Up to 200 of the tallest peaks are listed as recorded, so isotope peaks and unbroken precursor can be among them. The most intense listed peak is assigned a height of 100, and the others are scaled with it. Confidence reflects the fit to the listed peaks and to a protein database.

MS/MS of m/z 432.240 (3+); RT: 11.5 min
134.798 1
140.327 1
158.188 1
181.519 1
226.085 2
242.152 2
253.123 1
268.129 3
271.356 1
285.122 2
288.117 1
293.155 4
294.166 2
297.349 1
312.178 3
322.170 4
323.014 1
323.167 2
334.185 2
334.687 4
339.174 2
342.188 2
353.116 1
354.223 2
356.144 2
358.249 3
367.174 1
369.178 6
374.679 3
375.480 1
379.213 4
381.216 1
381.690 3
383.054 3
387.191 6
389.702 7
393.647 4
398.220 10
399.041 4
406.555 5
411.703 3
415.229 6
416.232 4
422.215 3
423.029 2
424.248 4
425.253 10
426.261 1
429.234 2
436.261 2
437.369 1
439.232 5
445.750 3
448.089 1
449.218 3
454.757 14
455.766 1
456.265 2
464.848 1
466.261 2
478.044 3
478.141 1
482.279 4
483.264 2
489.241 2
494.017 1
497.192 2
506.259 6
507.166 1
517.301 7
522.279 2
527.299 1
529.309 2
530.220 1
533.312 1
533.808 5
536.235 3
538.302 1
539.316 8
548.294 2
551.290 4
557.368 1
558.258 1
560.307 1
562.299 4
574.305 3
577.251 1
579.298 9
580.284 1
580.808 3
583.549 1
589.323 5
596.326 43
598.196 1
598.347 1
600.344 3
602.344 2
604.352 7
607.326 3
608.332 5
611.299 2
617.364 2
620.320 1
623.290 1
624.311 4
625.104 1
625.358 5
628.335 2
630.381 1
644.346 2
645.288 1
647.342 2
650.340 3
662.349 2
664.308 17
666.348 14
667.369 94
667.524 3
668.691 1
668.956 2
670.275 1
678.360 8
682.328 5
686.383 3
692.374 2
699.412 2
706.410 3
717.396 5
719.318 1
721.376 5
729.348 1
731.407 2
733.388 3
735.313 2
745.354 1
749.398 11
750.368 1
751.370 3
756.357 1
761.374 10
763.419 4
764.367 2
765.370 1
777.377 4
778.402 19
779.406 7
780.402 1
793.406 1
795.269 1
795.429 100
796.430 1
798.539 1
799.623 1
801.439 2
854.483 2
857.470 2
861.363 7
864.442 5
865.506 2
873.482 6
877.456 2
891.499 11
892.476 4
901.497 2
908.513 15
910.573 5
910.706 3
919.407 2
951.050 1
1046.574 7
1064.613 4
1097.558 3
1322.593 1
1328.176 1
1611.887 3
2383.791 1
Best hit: TEGVIQAGNLHR
Est. probability: 0.90
Alternative assignments: none in contention
Monoisotopic mass: 1293.6789 Da | Explained intensity: 49% | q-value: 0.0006 | Residues whose order the peaks leave open: T1-E2, N9-L10, H11-R12
Explained peaks:
- y7, 795.429
- y6, 667.369
- y5, 596.326
- y7-NH3, 778.402
- y8, 908.513
- y8^2, 454.757
- y8-NH3, 891.499
- y7^2, 398.220
- y5-NH3, 579.298
- y4, 539.316
- y7-NH3 M+1, 779.406
- y7-NH3^2, 389.702
- b4, 387.191
- b4-H2O, 369.178
- b7-NH3, 682.328
- y10, 1064.613
- y2, 312.178
- internal-GNLH, 422.215
- y6-NH3, 650.340
- a6, 600.344
- y6^2, 334.185
- y4-NH3, 522.279
- b6, 628.335
- b6-NH3, 611.299
- internal-IQ, 242.152
- y7 M+1, 796.430
- b3, 288.117

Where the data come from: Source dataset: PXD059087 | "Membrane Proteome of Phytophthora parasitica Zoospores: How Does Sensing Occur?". This one is from Phytophthora nicotianae. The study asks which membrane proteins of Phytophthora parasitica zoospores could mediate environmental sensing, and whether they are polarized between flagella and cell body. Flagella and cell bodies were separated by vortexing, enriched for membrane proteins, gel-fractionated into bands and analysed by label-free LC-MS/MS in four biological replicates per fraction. Experimental condition: material: zoospore flagella membrane fraction; time: zoospore stage; medium: V8 liquid medium, then 2% water agar for 7 days, zoospores released in water; extract: membrane-enriched (Mem-PER), SDS-PAGE gel band in-gel tryptic digest. Digested with trypsin. The mass spectrometer was timsTOF Pro.